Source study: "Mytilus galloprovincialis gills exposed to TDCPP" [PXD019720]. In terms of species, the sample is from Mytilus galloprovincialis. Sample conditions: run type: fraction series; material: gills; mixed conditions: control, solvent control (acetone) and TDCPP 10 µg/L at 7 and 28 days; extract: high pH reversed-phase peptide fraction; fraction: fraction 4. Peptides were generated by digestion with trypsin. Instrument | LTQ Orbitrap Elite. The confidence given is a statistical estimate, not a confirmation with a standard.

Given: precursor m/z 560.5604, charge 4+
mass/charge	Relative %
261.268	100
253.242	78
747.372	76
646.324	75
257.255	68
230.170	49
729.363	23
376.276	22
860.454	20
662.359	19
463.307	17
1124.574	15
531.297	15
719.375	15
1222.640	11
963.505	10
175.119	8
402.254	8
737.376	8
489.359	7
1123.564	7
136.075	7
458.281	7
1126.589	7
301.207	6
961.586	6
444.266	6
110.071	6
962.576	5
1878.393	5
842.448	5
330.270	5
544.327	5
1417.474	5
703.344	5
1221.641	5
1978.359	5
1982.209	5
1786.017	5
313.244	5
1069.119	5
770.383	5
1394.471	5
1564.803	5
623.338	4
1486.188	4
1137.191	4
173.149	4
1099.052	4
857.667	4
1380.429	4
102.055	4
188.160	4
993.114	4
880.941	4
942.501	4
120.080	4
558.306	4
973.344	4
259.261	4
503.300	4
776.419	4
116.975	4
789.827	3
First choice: (+229.16)-ATEDTIVADK(+229.16)NC(+57.02)SK(+229.16) (prob. 99%)
PTMs: a TMT 6/10/11-plex tag on the N-terminus, a TMT 6/10/11-plex tag on K10, carbamidomethylation on C12 and a TMT 6/10/11-plex tag on K14
Theoretical neutral mass: 2238.2134 Da
Share of listed intensity explained: 42%
Bonds covered: 10 of 13
Species: Mytilus galloprovincialis
Observed mass: 2238.212 Da
Order taken from the database: V7-K10
Peak identities: 102.055 is immonium E | 230.170 is intact tag | 301.207 is b(1) | 376.276 is y(1) | 402.254 is b(2) | 463.307 is y(2) | 503.300 is a(3) | 531.297 is b(3) | 544.327 is internal ADK(+229.16) | 623.338 is y(3) | 646.324 is b(4) | 719.375 is y(4)-H2O | 729.363 is b(5)-H2O | 737.376 is y(4) | 747.372 is b(5) | 842.448 is b(6)-H2O | 860.454 is b(6)